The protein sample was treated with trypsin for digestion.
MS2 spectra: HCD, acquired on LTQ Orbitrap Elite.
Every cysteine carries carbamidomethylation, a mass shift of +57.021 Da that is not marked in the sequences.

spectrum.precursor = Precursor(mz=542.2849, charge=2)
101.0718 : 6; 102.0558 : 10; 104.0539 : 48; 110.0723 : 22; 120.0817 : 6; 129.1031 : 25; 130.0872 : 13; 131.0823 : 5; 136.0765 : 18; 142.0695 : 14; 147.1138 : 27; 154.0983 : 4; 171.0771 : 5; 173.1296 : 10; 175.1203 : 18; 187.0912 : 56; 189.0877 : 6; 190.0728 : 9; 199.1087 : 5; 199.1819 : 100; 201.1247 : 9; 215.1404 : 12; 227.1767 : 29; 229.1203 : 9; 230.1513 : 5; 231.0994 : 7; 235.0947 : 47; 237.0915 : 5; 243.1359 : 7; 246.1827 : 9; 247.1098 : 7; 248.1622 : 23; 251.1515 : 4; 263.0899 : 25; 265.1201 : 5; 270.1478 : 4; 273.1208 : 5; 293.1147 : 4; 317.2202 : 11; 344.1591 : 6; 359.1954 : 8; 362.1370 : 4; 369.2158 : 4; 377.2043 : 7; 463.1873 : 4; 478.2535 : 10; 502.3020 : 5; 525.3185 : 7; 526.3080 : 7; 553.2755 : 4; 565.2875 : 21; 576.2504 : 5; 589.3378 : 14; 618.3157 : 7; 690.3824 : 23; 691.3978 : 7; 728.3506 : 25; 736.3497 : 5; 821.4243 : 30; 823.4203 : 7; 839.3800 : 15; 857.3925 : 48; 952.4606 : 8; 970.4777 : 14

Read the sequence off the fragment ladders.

Precursor m/z 542.2849 at 2+ works out to 1082.555 Da neutral mass.

The y series is read from the C-terminus and starts from water plus a proton (19.018):
y1 147.1138: +128.0960 = K
y2 248.1622: +101.0484 = T
y3 377.2043: +129.0421 = E
y4 478.2535: +101.0492 = T
y5 565.2875: +87.0340 = S
y6 728.3506: +163.0631 = Y
y7 857.3925: +129.0419 = E
y8 970.4777: +113.0852 = L/I
What is left from the last y ion to MH+: 113.08 = L/I

matched_peptide = LLEYSTETK; calculated_mass = 1082.550 Da. The steps do not tell L from I, so the letters chosen there are not shown by the ladders.

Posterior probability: 99%
Peak identities:
102.0558  imm(E)
129.1031  y1-H2O
130.0872  y1-NH3
136.0765  imm(Y)
147.1138  y1
171.0771  ST-H2O internal
189.0877  ST internal
199.1819  a2
215.1404  LE-CO internal
227.1767  b2
230.1513  y2-H2O
231.0994  TE internal
243.1359  LE internal
248.1622  y2
265.1201  EY-CO internal
293.1147  EY internal
359.1954  y3-H2O
377.2043  y3
478.2535  y4
565.2875  y5
728.3506  y6
839.3800  y7-H2O
857.3925  y7
952.4606  y8-H2O
970.4777  y8
Likely also present: MMMTSGQAVK/2 at m/z 542.26, with y2 246.1827, b2 263.0899, y3 317.2202, y5 502.3020, y6 589.3378, y7 690.3824, y8 821.4243